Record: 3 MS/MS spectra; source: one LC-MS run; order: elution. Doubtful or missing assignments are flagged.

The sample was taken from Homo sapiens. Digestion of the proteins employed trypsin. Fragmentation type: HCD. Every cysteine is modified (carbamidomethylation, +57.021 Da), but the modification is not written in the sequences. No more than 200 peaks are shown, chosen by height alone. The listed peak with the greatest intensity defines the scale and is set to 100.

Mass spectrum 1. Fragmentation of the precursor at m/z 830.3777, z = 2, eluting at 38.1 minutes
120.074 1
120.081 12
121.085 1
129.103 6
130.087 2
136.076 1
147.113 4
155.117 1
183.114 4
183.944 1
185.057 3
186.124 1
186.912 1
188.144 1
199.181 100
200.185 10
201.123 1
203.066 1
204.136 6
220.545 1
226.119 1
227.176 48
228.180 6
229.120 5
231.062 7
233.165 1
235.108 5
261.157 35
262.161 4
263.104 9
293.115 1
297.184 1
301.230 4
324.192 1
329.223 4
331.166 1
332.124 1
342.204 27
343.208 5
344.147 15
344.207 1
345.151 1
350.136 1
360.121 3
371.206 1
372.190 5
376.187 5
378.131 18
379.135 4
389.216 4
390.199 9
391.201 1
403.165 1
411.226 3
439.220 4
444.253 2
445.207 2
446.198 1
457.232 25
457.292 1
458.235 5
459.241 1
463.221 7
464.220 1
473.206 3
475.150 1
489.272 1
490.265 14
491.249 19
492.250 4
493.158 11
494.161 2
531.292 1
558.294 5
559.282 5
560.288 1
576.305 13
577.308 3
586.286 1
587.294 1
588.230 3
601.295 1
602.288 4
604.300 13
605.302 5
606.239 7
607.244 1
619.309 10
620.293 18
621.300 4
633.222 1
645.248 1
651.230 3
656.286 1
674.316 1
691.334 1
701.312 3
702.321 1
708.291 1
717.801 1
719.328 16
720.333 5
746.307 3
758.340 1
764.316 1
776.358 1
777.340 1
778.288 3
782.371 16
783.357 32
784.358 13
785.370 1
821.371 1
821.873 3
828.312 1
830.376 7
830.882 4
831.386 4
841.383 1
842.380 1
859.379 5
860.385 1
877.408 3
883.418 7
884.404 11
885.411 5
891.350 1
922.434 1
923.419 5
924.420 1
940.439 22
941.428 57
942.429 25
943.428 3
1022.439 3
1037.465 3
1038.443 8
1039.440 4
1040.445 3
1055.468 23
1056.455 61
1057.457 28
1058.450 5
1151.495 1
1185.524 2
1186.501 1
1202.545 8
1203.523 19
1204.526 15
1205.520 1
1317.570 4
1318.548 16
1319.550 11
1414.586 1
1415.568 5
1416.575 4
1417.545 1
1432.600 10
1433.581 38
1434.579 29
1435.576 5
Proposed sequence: LLDDFDGTYETQ[Deamidated]GGK (medium, 65%); else LLDDFDGTYETQGGK picked at isotope +1 (very low, 35%)
The extra dalton could be deamidation or an isotope peak.
Ions assigned, assuming the first: 120.081 is imm F | 121.085 is imm F iso1 | 129.103 is y1-H2O | 130.087 is y1-NH3 | 136.076 is imm Y | 147.113 is y1 | 186.124 is y2-H2O | 199.181 is a2 | 200.185 is a2 iso1 | 201.123 is int. LD-CO | 203.066 is int. DD-CO | 204.136 is y2 | 227.176 is b2 | 228.180 is b2 iso1 | 229.120 is int. LD | 231.062 is int. DD | 235.108 is int. DF-CO | 261.157 is y3 | 262.161 is y3 iso1 | 263.104 is int. DF | 293.115 is int. YE | 324.192 is b3-H2O | 342.204 is b3 | 343.208 is b3 iso1 | 344.147 is int. LDD | 345.151 is int. LDD iso1 | 372.190 is y4-H2O | 378.131 is int. DDF | 379.135 is int. DDF iso1 | 390.199 is y4 | 391.201 is y4 iso1 | 439.220 is b4-H2O | 457.232 is b4 | 458.235 is b4 iso1 | 459.241 is b4 iso2 | 491.249 is y5 | 492.250 is y5 iso1 | 493.158 is int. DDFD | 494.161 is int. DDFD iso1 | 576.305 is a5 | 577.308 is a5 iso1 | 586.286 is b5-H2O | 587.294 is b5-H2O iso1 | 602.288 is y6-H2O | 604.300 is b5 | 605.302 is b5 iso1 | 620.293 is y6 | 621.300 is y6 iso1 | 691.334 is a6 | 701.312 is b6-H2O | 702.321 is b6-H2O iso1 | 708.291 is y13-H2O 2+ | 719.328 is b6 | 720.333 is b6 iso1 | 758.340 is b7-H2O | 776.358 is b7 | 783.357 is y7 | 784.358 is y7 iso1 | 821.371 is parent-H2O 2+ | 821.873 is parent-NH3 2+ | 830.376 is parent 2+ | 830.882 is parent 2+ iso1 | 831.386 is parent 2+ iso2 | 859.379 is b8-H2O | 860.385 is b8-H2O iso1 | 877.408 is b8 | 884.404 is y8 | 885.411 is y8 iso1 | 923.419 is y9-H2O | 924.420 is y9-H2O iso1 | 941.428 is y9 | 942.429 is y9 iso1 | 943.428 is y9 iso2 | 1038.443 is y10-H2O | 1039.440 is y10-H2O iso1 | 1040.445 is y10-H2O iso2 | 1056.455 is y10 | 1057.457 is y10 iso1 | 1151.495 is b10-H2O | 1185.524 is y11-H2O | 1186.501 is y11-NH3 | 1203.523 is y11 | 1204.526 is y11 iso1 | 1205.520 is y11 iso2 | 1318.548 is y12 | 1319.550 is y12 iso1 | 1415.568 is y13-H2O | 1416.575 is y13-H2O iso1 | 1433.581 is y13 | 1434.579 is y13 iso1 | 1435.576 is y13 iso2

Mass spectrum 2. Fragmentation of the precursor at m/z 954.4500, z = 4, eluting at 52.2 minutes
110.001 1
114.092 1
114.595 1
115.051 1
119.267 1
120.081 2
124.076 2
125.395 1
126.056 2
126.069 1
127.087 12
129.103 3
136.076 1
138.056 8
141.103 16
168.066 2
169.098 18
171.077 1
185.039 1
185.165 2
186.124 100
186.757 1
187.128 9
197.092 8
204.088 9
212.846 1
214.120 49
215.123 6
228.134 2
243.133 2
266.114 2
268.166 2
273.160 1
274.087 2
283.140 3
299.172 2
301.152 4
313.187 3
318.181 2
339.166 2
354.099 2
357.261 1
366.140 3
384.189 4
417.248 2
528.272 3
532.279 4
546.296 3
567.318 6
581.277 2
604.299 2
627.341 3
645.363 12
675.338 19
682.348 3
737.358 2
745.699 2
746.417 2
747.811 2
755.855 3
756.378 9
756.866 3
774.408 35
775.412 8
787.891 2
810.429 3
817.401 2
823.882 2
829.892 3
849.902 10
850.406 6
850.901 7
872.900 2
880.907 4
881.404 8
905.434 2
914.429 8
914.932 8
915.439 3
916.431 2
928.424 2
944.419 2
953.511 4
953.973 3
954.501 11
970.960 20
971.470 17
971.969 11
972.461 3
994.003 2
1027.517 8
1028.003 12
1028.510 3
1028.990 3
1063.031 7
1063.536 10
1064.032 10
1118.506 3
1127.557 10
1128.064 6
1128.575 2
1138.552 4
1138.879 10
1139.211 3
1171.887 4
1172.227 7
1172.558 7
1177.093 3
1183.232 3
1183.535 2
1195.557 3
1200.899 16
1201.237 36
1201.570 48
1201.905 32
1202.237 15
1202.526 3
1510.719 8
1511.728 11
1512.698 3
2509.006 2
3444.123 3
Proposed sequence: NVSTGSAENEEKSEVQ[Deamidated]AIIESTPELDMDKDLSGYK (fairly high, 85%)
Mass error: +2.2 ppm | Bond coverage: 14 of 34 | Order not shown by the fragments: N1-V2, G5-E14, S21-T22, P23-D28, L31-K35
Ions assigned: 129.103 is y1-H2O | 136.076 is imm Y | 186.124 is a2 | 187.128 is a2 iso1 | 197.092 is b2-NH3 | 214.120 is b2 | 215.123 is b2 iso1 | 243.133 is int. IE | 273.160 is a3 | 283.140 is b3-H2O | 301.152 is b3 | 384.189 is b4-H2O | 567.318 is y5 | 682.348 is y6 | 755.855 is y13 2+ | 810.429 is y7 | 849.902 is y15 2+ | 850.406 is y15 2+ iso1 | 850.901 is y15 2+ iso2 | 872.900 is b17-NH3 2+ | 881.404 is b17 2+ | 905.434 is y16-H2O 2+ | 914.429 is y16 2+ | 914.932 is y16 2+ iso1 | 915.439 is y16 2+ iso2 | 970.960 is y17 2+ | 1027.517 is y18 2+ | 1063.031 is y19 2+ | 1063.536 is y19 2+ iso1 | 1064.032 is y19 2+ iso2 | 1127.557 is y20 2+ | 1128.064 is y20 2+ iso1 | 1138.552 is y31 3+ | 1138.879 is y31 3+ iso1 | 1139.211 is y31 3+ iso2 | 1177.093 is y21 2+ | 1510.719 is y13 | 1511.728 is y13 iso1

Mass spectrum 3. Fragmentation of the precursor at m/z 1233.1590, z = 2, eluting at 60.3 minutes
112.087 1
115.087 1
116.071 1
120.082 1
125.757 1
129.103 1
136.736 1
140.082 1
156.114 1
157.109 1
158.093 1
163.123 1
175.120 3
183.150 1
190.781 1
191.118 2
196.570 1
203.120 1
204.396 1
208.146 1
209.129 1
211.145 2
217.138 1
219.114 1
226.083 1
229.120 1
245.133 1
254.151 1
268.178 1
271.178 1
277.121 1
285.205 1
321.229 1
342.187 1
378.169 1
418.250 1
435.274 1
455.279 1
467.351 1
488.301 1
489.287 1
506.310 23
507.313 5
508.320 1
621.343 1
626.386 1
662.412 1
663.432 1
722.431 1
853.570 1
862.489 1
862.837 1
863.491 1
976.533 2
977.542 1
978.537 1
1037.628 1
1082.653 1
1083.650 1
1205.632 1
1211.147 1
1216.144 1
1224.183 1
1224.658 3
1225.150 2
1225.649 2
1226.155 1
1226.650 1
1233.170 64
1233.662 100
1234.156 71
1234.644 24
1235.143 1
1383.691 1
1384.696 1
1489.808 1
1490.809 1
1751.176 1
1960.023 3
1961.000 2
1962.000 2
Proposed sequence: RKPIMIITEFMENGALDAFLR (fairly high, 90%)
Mass error: +2.6 ppm | Bond coverage: 9 of 20 | Order not shown by the fragments: R1-K2, P3-M5, I6-E9, F10-E12, G14-L16, F19-L20
Ions assigned: 112.087 is imm R-NH3 | 120.082 is imm F | 157.109 is y1-H2O | 158.093 is y1-NH3 | 175.120 is y1 | 183.150 is int. PI-CO | 191.118 is int. AF-CO | 211.145 is int. PI | 217.138 is int. IM-CO | 219.114 is int. AF | 229.120 is int. LD | 245.133 is int. IM | 268.178 is b2-NH3 | 271.178 is y2-NH3 | 277.121 is int. EF | 285.205 is b2 | 342.187 is int. PIM | 378.169 is int. TEF | 418.250 is y3-NH3 | 435.274 is y3 | 488.301 is y4-H2O | 489.287 is y4-NH3 | 506.310 is y4 | 507.313 is y4 iso1 | 508.320 is y4 iso2 | 621.343 is y5 | 626.386 is b5 | 862.489 is y8 | 863.491 is y8 iso1 | 976.533 is y9 | 977.542 is y9 iso1 | 978.537 is y9 iso2 | 1082.653 is b9 | 1083.650 is b9 iso1 | 1224.658 is parent-NH3 2+ | 1225.150 is parent-NH3 2+ iso1 | 1225.649 is parent-NH3 2+ iso2 | 1226.155 is parent-NH3 2+ iso3 | 1233.170 is parent 2+ | 1233.662 is parent 2+ iso1 | 1234.156 is parent 2+ iso2 | 1383.691 is y12 | 1384.696 is y12 iso1 | 1489.808 is b12 | 1490.809 is b12 iso1 | 1960.023 is b17